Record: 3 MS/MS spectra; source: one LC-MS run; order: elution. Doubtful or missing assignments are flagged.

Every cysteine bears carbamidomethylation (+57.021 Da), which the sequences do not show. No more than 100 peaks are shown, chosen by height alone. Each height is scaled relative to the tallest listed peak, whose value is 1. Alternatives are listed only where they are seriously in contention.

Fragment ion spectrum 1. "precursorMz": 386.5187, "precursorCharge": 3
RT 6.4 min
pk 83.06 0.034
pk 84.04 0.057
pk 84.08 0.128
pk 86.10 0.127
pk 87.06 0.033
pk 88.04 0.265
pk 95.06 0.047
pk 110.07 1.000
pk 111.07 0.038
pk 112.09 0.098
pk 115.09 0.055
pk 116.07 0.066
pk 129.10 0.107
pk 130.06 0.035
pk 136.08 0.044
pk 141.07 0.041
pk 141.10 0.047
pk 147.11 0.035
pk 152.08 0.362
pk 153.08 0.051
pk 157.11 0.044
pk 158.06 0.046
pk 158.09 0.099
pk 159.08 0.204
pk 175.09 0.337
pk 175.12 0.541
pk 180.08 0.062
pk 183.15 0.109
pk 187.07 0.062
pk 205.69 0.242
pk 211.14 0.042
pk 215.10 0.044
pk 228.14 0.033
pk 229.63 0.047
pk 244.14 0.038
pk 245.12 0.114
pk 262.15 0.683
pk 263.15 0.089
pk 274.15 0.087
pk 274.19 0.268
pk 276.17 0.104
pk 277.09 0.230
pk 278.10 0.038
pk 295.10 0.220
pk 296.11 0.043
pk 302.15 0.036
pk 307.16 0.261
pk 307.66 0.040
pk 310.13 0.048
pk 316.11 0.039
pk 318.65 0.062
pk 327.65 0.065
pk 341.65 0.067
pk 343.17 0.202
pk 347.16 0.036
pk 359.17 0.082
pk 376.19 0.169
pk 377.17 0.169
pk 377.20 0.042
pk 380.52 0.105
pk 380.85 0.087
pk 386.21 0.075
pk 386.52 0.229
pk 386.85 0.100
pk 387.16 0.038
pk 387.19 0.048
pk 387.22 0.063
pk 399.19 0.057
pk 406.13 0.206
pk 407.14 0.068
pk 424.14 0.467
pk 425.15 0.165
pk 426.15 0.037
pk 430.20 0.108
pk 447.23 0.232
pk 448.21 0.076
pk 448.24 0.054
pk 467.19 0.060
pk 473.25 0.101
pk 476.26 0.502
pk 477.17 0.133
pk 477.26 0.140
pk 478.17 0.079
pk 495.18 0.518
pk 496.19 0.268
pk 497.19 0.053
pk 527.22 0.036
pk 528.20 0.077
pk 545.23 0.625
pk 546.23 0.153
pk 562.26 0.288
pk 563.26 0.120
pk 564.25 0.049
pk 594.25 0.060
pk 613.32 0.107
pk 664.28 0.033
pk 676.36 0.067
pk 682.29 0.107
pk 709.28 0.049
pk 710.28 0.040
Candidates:
1. RADSDHW(+15.99)VR: strong
Interpreted peaks:
88.04,imm. D
110.07,imm. H
111.07,imm. H M+1
112.09,imm. R-NH3
157.11,y1-H2O
158.09,y1-NH3
175.12,y1
228.14,b2
274.19,y2
307.16,y4(2+)
307.66,y4(2+) M+1
341.65,b6(2+)
343.17,b3
380.52,parent-H2O(3+)
380.85,parent-H2O(3+) M+1
386.52,parent(3+)
386.85,parent(3+) M+1
387.19,parent(3+) M+2
399.19,y6-H2O(2+)
430.20,b4
476.26,y3
477.26,y3 M+1
527.22,b5-H2O
528.20,b5-NH3
545.23,b5
546.23,b5 M+1
613.32,y4
664.28,b6-H2O
682.29,b6

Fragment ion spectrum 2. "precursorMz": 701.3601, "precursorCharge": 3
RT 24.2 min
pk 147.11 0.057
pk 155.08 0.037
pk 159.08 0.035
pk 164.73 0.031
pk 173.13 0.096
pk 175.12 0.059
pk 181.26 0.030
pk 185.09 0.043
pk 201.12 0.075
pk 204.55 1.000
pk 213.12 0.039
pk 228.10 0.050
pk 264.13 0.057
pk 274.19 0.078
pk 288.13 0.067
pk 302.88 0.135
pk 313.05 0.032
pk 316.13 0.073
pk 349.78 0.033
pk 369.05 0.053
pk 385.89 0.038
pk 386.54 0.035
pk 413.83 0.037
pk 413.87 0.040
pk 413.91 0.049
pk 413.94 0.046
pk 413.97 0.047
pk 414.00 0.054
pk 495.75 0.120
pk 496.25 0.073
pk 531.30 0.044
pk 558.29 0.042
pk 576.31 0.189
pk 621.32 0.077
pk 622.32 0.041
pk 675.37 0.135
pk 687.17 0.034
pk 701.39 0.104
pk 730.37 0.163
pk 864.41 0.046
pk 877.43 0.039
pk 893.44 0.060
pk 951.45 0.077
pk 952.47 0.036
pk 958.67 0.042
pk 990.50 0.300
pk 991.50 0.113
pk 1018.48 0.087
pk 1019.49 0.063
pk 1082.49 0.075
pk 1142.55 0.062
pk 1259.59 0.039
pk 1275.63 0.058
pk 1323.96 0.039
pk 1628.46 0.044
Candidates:
1. LPYTTPGPPSTPW(+31.99)VSNVTR: weak
Interpreted peaks:
175.12,y1
495.75,y8(2+)
496.25,y8(2+) M+1
558.29,b5-H2O
576.31,b5
675.37,y6
730.37,b7
893.44,y7
990.50,y8
991.50,y8 M+1
1275.63,y11

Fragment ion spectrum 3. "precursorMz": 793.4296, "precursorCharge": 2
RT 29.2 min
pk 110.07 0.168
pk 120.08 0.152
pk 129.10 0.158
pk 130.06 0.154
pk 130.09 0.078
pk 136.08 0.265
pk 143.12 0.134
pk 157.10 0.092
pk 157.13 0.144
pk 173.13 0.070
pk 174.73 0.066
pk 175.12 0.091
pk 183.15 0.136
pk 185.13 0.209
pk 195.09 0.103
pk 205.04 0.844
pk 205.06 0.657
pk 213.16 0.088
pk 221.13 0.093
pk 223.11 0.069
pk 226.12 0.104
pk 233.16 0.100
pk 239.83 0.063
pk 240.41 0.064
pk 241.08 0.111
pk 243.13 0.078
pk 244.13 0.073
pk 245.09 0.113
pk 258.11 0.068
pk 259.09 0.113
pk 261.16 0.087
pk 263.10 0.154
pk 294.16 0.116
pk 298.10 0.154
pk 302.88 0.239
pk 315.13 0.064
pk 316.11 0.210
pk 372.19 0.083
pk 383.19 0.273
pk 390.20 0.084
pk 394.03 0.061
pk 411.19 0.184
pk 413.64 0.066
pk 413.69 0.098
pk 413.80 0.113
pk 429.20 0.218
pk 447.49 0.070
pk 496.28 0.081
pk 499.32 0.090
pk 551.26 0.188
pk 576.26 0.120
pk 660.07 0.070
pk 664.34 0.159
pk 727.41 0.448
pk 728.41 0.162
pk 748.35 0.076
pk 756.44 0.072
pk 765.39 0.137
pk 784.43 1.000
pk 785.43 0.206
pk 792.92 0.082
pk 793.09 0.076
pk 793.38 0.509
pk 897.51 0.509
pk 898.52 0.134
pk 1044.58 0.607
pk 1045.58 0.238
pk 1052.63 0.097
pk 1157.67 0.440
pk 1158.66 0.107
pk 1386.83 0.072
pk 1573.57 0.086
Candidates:
1. Q(+0.98)EGIIFIGPPSSAIR: very strong
Interpreted peaks:
120.08,imm. F
175.12,y1
241.08,b2-H2O
259.09,b2
298.10,b3-H2O
316.11,b3
411.19,b4-H2O
429.20,b4
727.41,y7
728.41,y7 M+1
784.43,y8
785.43,y8 M+1
897.51,y9
898.52,y9 M+1
1044.58,y10
1045.58,y10 M+1
1157.67,y11
1158.66,y11 M+1

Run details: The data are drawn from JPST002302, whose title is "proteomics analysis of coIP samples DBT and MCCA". The sample was prepared from Mus musculus. Heart lysates in RIPA buffer immunoprecipitated with anti-DBT, anti-MCCA or IgG on protein G beads; tryptic peptides analysed label-free by nanoLC C18 on Q Exactive HF, positive ESI, data-dependent acquisition. Sample details: treatment: anti-MCCA antibody pull-down. The sample was digested using trypsin. Precursor fragmentation: HCD.